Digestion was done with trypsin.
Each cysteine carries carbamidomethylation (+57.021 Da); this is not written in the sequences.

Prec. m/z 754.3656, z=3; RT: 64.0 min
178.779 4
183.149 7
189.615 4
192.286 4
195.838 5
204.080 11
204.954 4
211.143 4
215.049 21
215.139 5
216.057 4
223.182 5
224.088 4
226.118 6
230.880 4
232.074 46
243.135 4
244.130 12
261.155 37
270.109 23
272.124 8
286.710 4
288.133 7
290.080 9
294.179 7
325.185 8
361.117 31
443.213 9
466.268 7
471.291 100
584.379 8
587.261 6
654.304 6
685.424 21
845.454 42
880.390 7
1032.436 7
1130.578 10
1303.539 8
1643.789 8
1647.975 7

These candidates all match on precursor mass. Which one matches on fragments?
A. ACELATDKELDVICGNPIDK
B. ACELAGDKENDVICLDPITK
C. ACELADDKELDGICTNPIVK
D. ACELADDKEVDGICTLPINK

Choice D (ACELADDKEVDGICTLPINK). Series b and y, matched ions: 2 for A, 2 for B, 3 for C and 10 for D.

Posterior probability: 99%
Fragment matches:
- internal-LP-CO, 183.15
- a2+, 204.08
- internal-LP, 211.14
- internal-TL, 215.14
- b2+, 232.07
- internal-EL, 243.14
- y2-NH3+, 244.13
- y2+, 261.16
- internal-VDG, 272.12
- internal-CE, 290.08
- internal-PIN, 325.19
- b3+, 361.12
- y4+, 471.29
- y5+, 584.38
- y6+, 685.42
- y7+, 845.45
- b9+, 1032.44
- y10+, 1130.58
- b12+, 1303.54